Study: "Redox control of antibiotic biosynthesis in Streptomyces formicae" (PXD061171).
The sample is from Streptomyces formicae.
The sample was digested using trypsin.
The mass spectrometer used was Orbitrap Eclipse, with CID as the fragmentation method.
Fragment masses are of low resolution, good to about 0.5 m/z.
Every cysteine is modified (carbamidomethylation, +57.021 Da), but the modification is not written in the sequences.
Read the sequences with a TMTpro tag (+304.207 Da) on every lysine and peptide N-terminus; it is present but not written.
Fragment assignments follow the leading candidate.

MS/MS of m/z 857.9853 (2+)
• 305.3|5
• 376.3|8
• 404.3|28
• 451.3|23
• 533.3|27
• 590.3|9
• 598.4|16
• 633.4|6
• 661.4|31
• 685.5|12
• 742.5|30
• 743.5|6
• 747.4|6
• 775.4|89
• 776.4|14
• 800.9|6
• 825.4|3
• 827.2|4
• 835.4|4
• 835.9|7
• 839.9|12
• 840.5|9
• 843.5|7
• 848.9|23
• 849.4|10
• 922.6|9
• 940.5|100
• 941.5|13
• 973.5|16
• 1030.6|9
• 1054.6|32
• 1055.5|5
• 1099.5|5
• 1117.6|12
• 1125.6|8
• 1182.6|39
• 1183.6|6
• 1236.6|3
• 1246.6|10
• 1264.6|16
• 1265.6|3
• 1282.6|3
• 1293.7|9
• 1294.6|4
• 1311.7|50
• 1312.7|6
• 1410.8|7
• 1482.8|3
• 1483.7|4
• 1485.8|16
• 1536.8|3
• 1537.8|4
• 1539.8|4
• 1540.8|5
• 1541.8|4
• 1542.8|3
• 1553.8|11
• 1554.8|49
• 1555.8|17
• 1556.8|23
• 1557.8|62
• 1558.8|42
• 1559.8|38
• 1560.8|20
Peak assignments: 940.5: y6; 775.4: b5; 1311.7: y10; 1182.6: y9; 1054.6: y7; 661.4: b4; 742.5: y4; 404.3: b1; 533.3: b2; 451.3: y1; 848.9: prec-H2O(2+); 598.4: y2; 973.5: b7; 1264.6: b10; 776.4: b5 M+1; 941.5: y6 M+1; 1117.6: b9; 685.5: y3; 1246.6: b10-H2O; 922.6: y6-H2O; 1030.6: b8; 590.3: b3; 1293.7: y10-H2O; 376.3: a1; 1125.6: y8; 843.5: y5; 1312.7: y10 M+1; 747.4: a5; 633.4: a4; 743.5: y4 M+1; 1183.6: y9 M+1; 1099.5: b9-H2O; 1055.5: y7 M+1; 1236.6: a10; 825.4: y5-H2O; 1265.6: b10 M+1
Likeliest peptide: VEGANPTGSFK (0.99)
Mods: only the fixed ones | Chemical formula: C64[13C]14H125N15[15N]4O23 | Calculated mass: 1713.9547 Da | Precursor mass error: +0.8 ppm | Matched intensity: 64% | Bonds covered: 10 of 10 | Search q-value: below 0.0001 | Observed mass: 1713.956 Da | Order not shown by the fragments: none